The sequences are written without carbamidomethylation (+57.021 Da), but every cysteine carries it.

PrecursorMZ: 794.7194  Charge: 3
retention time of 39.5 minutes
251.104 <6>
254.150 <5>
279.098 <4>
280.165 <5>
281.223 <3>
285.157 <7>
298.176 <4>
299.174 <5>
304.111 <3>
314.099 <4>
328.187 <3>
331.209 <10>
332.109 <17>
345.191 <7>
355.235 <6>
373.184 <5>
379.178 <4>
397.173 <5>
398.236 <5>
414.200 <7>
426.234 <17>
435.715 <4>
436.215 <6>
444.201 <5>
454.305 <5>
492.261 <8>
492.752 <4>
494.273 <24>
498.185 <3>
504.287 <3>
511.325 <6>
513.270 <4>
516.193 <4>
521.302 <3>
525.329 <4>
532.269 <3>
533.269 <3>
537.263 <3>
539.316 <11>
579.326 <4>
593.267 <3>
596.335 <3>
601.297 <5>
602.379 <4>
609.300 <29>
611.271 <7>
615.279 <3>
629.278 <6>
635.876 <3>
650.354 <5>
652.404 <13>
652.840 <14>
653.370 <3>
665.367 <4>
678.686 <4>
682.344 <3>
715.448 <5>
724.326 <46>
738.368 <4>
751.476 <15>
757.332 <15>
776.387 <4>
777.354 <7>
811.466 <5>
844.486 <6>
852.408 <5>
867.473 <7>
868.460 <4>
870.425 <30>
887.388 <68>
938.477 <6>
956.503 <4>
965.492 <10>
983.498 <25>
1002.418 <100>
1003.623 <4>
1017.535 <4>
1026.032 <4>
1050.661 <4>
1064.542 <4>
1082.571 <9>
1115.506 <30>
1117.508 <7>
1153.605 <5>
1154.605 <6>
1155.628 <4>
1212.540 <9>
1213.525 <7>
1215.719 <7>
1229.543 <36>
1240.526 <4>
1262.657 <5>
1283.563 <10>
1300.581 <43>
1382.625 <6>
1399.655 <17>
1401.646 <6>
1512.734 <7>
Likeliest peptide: SDEPSLQLLVANLDYDDYVGR
Confidence in the match: almost certain, 99%
Modified residues: none | Formula: C104H160N26O38 | Theoretical neutral mass: 2381.1387 Da | Share of listed intensity explained: 71% | Bond coverage: 15 of 20 | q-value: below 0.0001 | Protein's organism: Myxococcus xanthus | Neutral mass: 2381.136 Da | Order not fixed by the main ion series: S1-E3, P4-S5, V19-R21
Explained peaks:
y3 331.209
y4 494.273
y5 609.300
y6 724.326
y7 887.388
y7 2+ 444.201
y8 1002.418
y9 1115.506
y10 1229.543
y10 2+ 615.279
y11 1300.581
y12 1399.655
y13 1512.734
y18 2+ 1026.032
b3 332.109
b5 516.193
b6 629.278
b7 757.332
b8 870.425
b9 983.498
b10 1082.571
b11 1153.605
y11-NH3 1283.563
y12-NH3 1382.625
b3-H2O 314.099
b5-H2O 498.185
b6-H2O 611.271
b8-H2O 852.408
b9-H2O 965.492
a3 304.111
internal-DY-CO 251.104
internal-DY 279.098
internal-PSL-H2O 280.165
internal-VAN 285.157
internal-PSL 298.176
internal-ANL 299.174
internal-LQL 355.235
internal-ANLD 414.200
internal-PSLQ 426.234
internal-QLLV 454.305
internal-PSLQL 539.316
internal-PSLQLL 652.404
b11 isotope 1154.605

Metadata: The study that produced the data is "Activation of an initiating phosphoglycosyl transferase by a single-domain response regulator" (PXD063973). Organism of origin: Myxococcus xanthus DK 1622. Cells grown exponentially in 1% CTT broth; whole-cell SLS lysis, trypsin digest and DIA, or biotin labelling, streptavidin pull-down and on-bead digest with DDA; nanoLC C18, Orbitrap Exploris 480, HCD. Conditions of this sample: strain: DK1622 background; material: cells. The protein sample was treated with trypsin for digestion. How were the spectra acquired? On Orbitrap Exploris 480, using HCD.